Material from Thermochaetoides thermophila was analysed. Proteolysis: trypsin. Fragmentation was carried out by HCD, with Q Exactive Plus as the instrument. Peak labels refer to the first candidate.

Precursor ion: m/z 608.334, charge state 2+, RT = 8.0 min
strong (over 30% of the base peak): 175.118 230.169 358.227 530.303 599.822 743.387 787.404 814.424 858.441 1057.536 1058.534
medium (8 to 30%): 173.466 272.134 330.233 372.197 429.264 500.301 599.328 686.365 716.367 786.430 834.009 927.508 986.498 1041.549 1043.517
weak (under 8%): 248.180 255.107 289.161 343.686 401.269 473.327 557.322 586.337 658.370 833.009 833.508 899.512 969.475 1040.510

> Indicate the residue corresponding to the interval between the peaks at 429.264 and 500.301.
Subtraction gives 71.037, which matches the residue mass of alanine (A) (71.037).

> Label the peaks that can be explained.
175.118 y1 +R | 289.161 y2 +N | 530.303 y5 +GAI | 716.367 y7 +GE | 787.404 y8 +A | 858.441 y9 +A | 358.227 b1 +[TMT6plex]-Q | 429.264 b2 +A | 500.301 b3 +A | 557.322 b4 +G | 686.365 b5 +E | 743.387 b6 +G | 814.424 b7 +A | 927.508 b8 +I | 1041.549 b9 +N | 272.134 y2-NH3 | 330.233 a1 | 401.269 a2 | 658.370 a5 | 786.430 a7 | 899.512 a8 | 599.328 precursor-H2O++ | 599.822 precursor-NH3++ | 230.169 cleaved tag

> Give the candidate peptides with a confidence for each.
[TMT6plex]-QAAGEGAINR [0.99]

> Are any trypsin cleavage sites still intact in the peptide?
Zero.

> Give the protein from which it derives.
Importin subunit alpha (CTHT_0052900, G0SDT2, Chaetomium thermophilum), residues 458 to 467.

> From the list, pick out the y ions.
y1, y2, y5, y7, y8 and y9.

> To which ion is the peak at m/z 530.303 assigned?
m/z 530.303 is assigned as y5, that is, the last 5 residues (GAINR), charge 1+.